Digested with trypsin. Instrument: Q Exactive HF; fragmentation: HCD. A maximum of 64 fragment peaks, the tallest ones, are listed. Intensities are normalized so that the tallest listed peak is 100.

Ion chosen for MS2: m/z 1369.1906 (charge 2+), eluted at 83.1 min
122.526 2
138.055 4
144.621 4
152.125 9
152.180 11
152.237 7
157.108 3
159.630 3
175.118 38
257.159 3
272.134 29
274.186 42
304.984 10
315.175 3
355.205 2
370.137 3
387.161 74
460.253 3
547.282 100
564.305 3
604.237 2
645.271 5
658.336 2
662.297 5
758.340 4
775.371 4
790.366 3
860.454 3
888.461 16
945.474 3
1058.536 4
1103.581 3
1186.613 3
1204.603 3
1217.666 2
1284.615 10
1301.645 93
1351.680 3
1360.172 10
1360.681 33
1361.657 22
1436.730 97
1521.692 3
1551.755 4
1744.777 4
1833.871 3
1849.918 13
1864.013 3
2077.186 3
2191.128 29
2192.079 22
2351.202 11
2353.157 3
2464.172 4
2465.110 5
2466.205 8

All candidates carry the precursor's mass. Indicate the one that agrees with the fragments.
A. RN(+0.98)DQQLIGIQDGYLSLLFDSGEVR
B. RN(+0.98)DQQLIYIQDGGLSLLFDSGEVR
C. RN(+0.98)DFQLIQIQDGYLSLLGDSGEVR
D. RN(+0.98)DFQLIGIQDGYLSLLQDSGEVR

Choice D (RN(+0.98)DFQLIGIQDGYLSLLQDSGEVR). How many b and y ions does each candidate match? 11 for A, 11 for B, 14 for C and 17 for D.

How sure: 99%
Ions assigned: y1-H2O at 157.108, y1 at 175.118, y2-NH3 at 257.159, b2 at 272.134, y2 at 274.186, b3-NH3 at 370.137, b3 at 387.161, y4 at 460.253, y5 at 547.282, b6-NH3 at 758.340, b6 at 775.371, y7 at 790.366, a7 at 860.454, b7 at 888.461, b8 at 945.474, b10 at 1186.613, b11-NH3 at 1284.615, b11 at 1301.645, p-H2O++ at 1360.172, p-NH3++ at 1360.681, y13 at 1436.730, y14 at 1551.755, y17 at 1849.918, y21 at 2351.202, b22 at 2464.172